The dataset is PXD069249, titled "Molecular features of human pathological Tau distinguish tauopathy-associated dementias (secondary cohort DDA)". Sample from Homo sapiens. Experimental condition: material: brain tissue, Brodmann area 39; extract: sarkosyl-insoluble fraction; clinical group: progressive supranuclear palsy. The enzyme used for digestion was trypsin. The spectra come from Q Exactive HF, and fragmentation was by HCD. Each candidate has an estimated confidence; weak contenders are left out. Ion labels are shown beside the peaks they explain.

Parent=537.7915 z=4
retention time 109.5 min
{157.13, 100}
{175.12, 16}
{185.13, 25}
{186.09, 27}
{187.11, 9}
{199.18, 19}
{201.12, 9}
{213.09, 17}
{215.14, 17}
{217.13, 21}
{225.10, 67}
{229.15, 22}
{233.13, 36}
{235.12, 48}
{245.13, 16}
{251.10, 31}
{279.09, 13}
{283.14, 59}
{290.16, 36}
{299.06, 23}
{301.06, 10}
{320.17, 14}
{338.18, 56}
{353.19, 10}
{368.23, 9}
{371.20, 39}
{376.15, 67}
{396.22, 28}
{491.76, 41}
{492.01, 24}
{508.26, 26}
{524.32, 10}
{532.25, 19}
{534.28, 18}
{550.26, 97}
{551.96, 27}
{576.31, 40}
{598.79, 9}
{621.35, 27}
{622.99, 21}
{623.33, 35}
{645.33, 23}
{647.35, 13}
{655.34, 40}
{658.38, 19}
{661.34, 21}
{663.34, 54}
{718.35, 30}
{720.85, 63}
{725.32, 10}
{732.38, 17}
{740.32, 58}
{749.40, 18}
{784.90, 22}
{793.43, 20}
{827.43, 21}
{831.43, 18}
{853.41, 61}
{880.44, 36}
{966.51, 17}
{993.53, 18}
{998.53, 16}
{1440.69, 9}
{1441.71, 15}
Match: no peptide assigned
Measured neutral mass: 2147.137 Da